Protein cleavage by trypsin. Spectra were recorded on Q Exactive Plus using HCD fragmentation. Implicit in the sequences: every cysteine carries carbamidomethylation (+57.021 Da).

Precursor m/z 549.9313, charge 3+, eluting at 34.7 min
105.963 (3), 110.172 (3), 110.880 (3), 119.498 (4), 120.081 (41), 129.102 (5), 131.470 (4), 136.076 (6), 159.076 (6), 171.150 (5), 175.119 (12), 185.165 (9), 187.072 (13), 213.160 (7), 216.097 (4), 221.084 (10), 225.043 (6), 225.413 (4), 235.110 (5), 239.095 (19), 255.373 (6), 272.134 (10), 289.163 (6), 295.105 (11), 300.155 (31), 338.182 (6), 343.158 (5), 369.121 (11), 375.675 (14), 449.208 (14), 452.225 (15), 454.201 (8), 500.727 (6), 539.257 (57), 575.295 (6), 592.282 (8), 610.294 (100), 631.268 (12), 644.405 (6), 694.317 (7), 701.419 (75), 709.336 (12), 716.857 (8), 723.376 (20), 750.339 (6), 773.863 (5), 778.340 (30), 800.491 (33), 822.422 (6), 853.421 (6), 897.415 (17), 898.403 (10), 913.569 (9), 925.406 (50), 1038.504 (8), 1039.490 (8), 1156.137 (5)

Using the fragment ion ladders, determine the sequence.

Precursor (3+) at m/z 549.9313: neutral mass 1646.772 Da.

Series: y; read from: C-terminus; start: water plus a proton (19.018):
y1 175.119: +156.101 = R
y2 289.163: +114.044 = N
y3 452.225: +163.062 = Y
y4 539.257: +87.032 = S
y5 610.294: +71.037 = A
y6 723.376: +113.082 = L/I
Last y -> MH+ (whole peptide): 924.40 = an unassigned stretch

b ladder as read from the N-terminus, with a proton (1.007) as the base:
b? 631.268: +630.261 = an unassigned stretch
b? 778.340: +147.072 = F
b? 925.406: +147.066 = F

Putting the steps together: [630.261]FFLASYNR. This is not a full sequence. Mass does not tell L from I, so L stands for either.

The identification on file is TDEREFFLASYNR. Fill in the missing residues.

The gap of 630.261 is TDERE, calculated 630.261.
Total: 1646.769 Da calculated, 1646.772 Da from the precursor.

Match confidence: 0.99
Assigned peaks:
120.081	immonium F
136.076	immonium Y
159.076	internal AS
175.119	y1
272.134	y2-NH3
289.163	y2
452.225	y3
454.201	b7-H2O^2+
539.257	y4
592.282	y5-H2O
610.294	y5
631.268	b5
723.376	y6
750.339	a6
773.863	y12^2+
778.340	b6
853.421	y7-NH3
897.415	a7
925.406	b7